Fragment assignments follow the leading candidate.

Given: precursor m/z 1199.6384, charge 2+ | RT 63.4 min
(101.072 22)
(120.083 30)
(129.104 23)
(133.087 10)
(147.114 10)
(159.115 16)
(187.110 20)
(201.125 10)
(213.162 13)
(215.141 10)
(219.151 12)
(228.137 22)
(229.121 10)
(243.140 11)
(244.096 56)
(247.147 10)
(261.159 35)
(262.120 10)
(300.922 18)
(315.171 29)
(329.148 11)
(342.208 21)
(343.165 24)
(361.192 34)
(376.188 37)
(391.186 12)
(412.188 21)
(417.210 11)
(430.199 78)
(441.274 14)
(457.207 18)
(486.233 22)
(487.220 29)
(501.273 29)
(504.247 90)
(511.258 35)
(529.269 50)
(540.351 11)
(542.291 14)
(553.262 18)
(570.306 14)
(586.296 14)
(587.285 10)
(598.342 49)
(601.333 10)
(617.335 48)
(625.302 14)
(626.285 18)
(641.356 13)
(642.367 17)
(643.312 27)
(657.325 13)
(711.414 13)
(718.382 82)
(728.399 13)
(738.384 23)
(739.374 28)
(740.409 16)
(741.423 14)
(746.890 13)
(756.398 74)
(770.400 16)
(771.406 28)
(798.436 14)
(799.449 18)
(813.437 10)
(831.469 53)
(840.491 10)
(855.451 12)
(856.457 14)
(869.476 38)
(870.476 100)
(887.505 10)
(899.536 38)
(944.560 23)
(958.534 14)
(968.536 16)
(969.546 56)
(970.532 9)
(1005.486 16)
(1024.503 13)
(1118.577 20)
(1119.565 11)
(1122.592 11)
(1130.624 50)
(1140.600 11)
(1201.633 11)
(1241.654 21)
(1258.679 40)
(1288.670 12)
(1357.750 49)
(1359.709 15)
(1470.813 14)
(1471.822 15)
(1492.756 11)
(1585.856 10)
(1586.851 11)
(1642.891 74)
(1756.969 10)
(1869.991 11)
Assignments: 101.072 Q immonium | 129.104 y1-18 | 147.114 y1 | 159.115 a2 | 187.110 b2 | 201.125 int(DI-28) | 213.162 int(IV) | 215.141 int(LT) | 228.137 int(VQ) | 229.121 int(DI) | 244.096 int(QD) | 261.159 y2 | 315.171 b3 | 329.148 int(DVN) | 343.165 int(VQD) | 376.188 y3 | 412.188 b4-18 | 430.199 b4 | 457.207 int(QDVN) | 486.233 y4-18 | 487.220 y4-17 | 501.273 a5 | 504.247 y4 | 511.258 b5-18 | 529.269 b5 | 617.335 y5 | 625.302 b6-18 | 626.285 b6-17 | 643.312 b6 | 718.382 y6 | 728.399 a7 | 738.384 b7-18 | 739.374 b7-17 | 756.398 b7 | 831.469 y7 | 869.476 y16-18^2 | 944.560 y8 | 1024.503 b10-17 | 1122.592 b11-18 | 1130.624 y10 | 1140.600 b11 | 1241.654 y11-17 | 1258.679 y11 | 1357.750 y12 | 1585.856 y14 | 1586.851 y14 iso1 | 1642.891 y15
Likeliest peptide: SVQDVNIGDIVQGEILTIQDNK
Chance of being right: 99%
Could also be: none in contention
Formula: C102H172N28O38 | Precursor mass error: +9.8 ppm | Bonds covered: 18 of 21 | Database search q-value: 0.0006 | Protein: 30S ribosomal protein S1 (rpsA, A0AAW9K3U8) | Cleavage: one end was not made by the enzyme

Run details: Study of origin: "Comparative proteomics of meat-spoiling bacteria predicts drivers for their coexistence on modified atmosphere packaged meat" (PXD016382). Sample details: material: bacterial cells; medium: meat simulation medium; time: exponential growth phase. Peptides were produced with trypsin as the protease. Peptides were fragmented with HCD and the spectra were recorded on Q Exactive HF-X.